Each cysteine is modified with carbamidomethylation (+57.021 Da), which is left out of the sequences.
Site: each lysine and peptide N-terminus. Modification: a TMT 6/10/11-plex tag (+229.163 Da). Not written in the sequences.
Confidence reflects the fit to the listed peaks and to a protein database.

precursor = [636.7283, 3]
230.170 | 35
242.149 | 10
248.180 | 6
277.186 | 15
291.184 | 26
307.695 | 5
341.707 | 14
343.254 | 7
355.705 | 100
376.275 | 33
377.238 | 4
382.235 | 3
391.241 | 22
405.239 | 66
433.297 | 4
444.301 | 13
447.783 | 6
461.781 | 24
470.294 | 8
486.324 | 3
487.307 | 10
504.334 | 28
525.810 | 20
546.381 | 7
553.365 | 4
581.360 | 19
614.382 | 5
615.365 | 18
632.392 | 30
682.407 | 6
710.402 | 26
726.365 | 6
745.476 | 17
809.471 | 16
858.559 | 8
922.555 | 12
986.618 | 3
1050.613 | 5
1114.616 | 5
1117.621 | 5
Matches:
* LTHEVLQLIQQK, 99%
Formula: C81[13C]8H152N20[15N]2O23; Mass error: +1.1 ppm; Protein: Hemicentin-1 (HMCN1, Q96RW7); Protein positions: 152-163; Observed mass: 1907.163 Da
Ions assigned:
mz,ion
230.17,cleaved tag
242.15,internal-LQ
291.18,b3++
343.25,b1
355.71,b4++
376.28,y1
405.24,b5++
444.30,b2
461.78,b6++
486.32,y2-H2O
487.31,y2-NH3
504.33,y2
525.81,b7++
553.37,a3
581.36,b3
614.38,y3-H2O
615.37,y3-NH3
632.39,y3
682.41,a4
710.40,b4
745.48,y4
809.47,b5
858.56,y5
922.56,b6
986.62,y6
1050.61,b7

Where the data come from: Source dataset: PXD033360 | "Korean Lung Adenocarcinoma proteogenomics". Derived from Homo sapiens. Experimental condition: material: lung tissue; clinical group: never-smoker lung adenocarcinoma without EGFR or ALK alteration; extract: tryptic peptides, high-pH reversed-phase fraction, global proteome; fraction: 22. Enzyme: trypsin. Instrument: Q Exactive; fragmentation: HCD.